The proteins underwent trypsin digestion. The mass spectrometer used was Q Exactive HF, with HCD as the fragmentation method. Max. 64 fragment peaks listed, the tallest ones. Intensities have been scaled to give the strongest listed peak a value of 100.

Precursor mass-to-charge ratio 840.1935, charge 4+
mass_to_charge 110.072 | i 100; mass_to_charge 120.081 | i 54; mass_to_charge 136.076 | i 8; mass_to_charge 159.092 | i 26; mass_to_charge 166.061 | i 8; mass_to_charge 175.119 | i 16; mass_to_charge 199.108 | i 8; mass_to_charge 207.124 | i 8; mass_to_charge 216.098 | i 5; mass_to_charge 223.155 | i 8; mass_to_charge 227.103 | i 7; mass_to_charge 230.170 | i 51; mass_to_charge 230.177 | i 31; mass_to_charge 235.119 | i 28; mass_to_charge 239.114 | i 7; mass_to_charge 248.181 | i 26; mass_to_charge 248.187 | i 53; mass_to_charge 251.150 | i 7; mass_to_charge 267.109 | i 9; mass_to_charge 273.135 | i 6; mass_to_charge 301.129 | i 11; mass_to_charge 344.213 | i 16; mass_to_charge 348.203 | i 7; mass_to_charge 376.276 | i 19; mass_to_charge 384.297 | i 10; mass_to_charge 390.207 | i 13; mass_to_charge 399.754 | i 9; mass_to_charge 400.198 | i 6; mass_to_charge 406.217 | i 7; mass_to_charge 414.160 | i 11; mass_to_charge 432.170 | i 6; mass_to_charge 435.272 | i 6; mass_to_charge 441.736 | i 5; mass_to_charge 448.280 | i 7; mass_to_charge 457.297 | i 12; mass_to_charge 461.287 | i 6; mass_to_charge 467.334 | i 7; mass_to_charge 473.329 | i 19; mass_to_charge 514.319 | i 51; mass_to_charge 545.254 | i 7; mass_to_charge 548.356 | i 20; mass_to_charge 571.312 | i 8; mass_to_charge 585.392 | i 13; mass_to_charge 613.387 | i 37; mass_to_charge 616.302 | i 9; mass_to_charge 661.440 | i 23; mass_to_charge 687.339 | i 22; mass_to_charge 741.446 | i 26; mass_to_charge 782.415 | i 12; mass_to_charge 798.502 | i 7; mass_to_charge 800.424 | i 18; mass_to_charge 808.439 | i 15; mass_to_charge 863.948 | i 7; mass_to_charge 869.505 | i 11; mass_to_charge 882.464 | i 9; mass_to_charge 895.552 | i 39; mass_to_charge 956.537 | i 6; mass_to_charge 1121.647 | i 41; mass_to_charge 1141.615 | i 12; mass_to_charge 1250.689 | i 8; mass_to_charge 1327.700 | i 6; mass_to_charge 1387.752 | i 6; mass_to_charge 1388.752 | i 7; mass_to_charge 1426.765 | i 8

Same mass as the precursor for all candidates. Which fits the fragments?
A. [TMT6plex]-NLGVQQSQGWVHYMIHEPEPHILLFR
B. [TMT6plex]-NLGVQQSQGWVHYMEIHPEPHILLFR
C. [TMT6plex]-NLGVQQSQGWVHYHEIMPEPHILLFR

A, which is [TMT6plex]-NLGVQQSQGWVHYMIHEPEPHILLFR. Match counts for b and y ions: 23 for A, 21 for B and 21 for C.

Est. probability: 99%
Peak annotations: 110.072 imm H, 120.081 imm F, 136.076 imm Y, 159.092 imm W, 175.119 y1, 199.108 internal EP-CO, 207.124 internal PH-CO, 216.098 internal QS, 223.155 internal IH-CO, 227.103 internal EP, 230.170 cleaved tag, 235.119 internal PH, 239.114 internal HE-CO, 251.150 internal IH, 267.109 internal HE, 273.135 internal HY-CO, 301.129 internal HY, 344.213 b1, 348.203 internal PHI, 399.754 y6++, 400.198 internal VHY, 432.170 internal HYM, 435.272 y3, 448.280 y7++, 457.297 b2, 461.287 internal PHIL, 514.319 b3, 545.254 internal HYMI, 548.356 y4, 585.392 a4, 613.387 b4, 661.440 y5, 741.446 b5, 782.415 b12++, 798.502 y6, 863.948 b13++, 869.505 b6, 895.552 y7, 956.537 b7, 1121.647 y9, 1141.615 b9, 1250.689 y10, 1327.700 b10, 1387.752 y11, 1388.752 y11 M+1, 1426.765 b11